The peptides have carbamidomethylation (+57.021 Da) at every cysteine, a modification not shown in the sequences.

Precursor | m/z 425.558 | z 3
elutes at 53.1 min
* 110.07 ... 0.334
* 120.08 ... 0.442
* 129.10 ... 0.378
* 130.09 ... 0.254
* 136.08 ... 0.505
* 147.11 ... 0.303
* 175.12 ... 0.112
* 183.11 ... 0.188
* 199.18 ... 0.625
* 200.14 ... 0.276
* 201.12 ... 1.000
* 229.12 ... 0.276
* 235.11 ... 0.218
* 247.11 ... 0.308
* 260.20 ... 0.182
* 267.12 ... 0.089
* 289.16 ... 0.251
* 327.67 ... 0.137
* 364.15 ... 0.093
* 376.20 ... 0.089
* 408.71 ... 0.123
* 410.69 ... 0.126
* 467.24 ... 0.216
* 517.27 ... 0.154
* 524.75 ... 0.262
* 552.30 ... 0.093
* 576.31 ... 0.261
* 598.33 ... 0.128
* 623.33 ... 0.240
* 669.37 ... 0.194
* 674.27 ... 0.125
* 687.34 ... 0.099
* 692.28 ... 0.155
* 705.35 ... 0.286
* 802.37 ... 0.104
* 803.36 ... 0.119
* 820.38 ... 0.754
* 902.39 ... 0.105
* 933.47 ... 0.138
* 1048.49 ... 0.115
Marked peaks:
147.11: y1 +K
576.31: y5
705.35: y6 +E
820.38: y7 +D
410.69: y7²⁺
933.47: y8 +L
467.24: y8²⁺
1048.49: y9 +D
524.75: y9²⁺
129.10: y1-H2O
130.09: y1-NH3
687.34: y6-H2O
802.37: y7-H2O
803.36: y7-NH3
552.30: b5-H2O
199.18: a2
Matches:
#1 LLDLDETRGDK: very strong
Calculated mass: 1273.6514 Da
Matched intensity: 42%
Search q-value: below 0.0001
Protein: Flagellar assembly factor FliW (fliW, A0AAI8MLI6)
Position in protein: 63-73
Precursor neutral mass: 1273.652 Da
Order not fixed by the main ion series: T7-D10

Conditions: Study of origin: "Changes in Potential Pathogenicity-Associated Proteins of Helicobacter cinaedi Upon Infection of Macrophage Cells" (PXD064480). The sample was sourced from Helicobacter cinaedi CCUG 18818 = ATCC BAA-847. The sample: strain: ATCC BAA-847. Protease used: trypsin. Instrument: Q Exactive HF.